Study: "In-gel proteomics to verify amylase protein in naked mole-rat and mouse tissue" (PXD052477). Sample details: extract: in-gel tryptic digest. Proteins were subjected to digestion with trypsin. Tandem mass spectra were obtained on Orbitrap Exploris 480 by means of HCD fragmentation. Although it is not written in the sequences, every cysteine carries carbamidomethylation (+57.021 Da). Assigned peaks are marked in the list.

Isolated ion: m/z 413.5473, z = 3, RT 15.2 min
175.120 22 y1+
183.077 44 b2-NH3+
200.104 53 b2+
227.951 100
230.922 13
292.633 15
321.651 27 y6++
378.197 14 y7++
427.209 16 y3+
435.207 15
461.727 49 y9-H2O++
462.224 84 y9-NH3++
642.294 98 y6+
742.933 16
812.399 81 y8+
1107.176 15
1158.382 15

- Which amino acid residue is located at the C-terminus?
  Arginine (R).

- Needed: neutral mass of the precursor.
  Applying (m/z − 1.00728) × 3 yields 1237.620 Da.

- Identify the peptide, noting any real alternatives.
  AQVQGLGGTHDR
How sure: 0.99
Could also be: none close

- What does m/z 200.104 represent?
  m/z 200.104 represents b2+, namely the first 2 residues (AQ), charge 1+.